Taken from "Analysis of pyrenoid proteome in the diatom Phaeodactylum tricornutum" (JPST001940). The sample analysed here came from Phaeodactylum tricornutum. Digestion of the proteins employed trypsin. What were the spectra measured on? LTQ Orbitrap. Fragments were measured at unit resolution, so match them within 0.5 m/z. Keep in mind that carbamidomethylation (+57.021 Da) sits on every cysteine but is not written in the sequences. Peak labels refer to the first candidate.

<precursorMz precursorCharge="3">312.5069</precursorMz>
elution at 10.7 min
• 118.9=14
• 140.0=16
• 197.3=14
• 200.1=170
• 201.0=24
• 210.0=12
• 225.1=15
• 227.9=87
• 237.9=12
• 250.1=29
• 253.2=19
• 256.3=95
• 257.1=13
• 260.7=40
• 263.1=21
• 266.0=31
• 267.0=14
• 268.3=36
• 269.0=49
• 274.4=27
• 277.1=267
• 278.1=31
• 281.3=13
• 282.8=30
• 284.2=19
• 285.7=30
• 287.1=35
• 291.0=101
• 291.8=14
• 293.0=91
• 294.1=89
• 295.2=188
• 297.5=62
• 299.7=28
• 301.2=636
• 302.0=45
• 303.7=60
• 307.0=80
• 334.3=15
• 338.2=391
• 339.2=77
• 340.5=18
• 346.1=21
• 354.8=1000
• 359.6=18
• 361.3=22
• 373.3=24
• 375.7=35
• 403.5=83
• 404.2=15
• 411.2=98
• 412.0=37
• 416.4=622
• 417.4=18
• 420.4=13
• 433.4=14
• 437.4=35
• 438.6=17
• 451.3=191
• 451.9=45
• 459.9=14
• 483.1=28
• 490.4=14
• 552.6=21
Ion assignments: 338.2 (y2+ +YR) | 437.4 (y3+ +V) | 277.1 (y4++ +D) | 354.8 (y5++ +R) | 411.2 (y6++ +I) | 227.9 (b2+ +NI) | 299.7 (b5++ +RDV) | 200.1 (a2+)
Match: NIRDVYR (90%)
Mass error: +0.4 ppm | Cleavages seen: 5 of 6 | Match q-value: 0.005 | Measured neutral mass: 934.499 Da | Order taken from the database: Y6-R7